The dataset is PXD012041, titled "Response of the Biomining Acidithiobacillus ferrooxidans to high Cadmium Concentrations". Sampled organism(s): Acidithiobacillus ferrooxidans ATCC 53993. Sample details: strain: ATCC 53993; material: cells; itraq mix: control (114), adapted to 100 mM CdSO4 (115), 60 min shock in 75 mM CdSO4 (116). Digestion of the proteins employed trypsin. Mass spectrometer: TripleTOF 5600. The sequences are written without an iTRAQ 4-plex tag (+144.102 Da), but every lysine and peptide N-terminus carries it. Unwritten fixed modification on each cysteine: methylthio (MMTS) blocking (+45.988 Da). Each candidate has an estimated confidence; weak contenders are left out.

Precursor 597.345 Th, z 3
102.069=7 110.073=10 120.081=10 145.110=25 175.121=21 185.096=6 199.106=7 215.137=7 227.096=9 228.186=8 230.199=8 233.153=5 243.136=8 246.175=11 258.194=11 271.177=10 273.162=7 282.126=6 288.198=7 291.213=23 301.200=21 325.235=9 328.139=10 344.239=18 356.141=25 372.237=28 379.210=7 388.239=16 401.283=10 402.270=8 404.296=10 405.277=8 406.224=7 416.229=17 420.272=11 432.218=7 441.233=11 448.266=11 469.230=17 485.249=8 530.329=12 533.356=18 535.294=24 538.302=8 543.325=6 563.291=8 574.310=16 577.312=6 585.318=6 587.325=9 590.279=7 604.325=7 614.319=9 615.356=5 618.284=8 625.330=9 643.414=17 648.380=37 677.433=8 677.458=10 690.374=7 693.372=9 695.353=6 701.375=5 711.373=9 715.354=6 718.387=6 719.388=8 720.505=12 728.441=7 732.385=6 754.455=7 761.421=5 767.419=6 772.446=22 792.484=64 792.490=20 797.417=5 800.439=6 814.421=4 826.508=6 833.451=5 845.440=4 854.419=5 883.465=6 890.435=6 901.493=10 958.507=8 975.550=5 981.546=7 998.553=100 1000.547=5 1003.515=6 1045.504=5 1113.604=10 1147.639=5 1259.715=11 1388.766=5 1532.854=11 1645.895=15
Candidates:
1. LFKDPEEIEILR | 99%
Calculated monoisotopic mass: 1789.0229 Da | Intensity explained: 36% | Bonds covered: 10 of 11 | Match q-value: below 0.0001 | Source protein: Xaa-Pro aminopeptidase (DN052_10395, A0A2W1K2P5) | Position in protein: 176-187 | Precursor neutral mass: 1789.013 Da | Order not shown by the fragments: F2-K3
Ions assigned:
- y1 +R, 175.121
- y2 +L, 288.198
- y3 +I, 401.283
- y4 +E, 530.329
- y5 +I, 643.414
- y6 +E, 772.446
- y7 +E, 901.493
- y8 +P, 998.553
- y11 +FKD, 1532.854
- b1 +L, 258.194
- b3 +FK, 677.458
- b4 +D, 792.484
- b7 +PEE, 1147.639
- b7^2, 574.310
- y2-17, 271.177
- y6-18, 754.455
- b4-17^2, 388.239
- a1, 230.199
- internal-PEEI, 469.230
- imm. F, 120.081
- cleaved tag, 145.110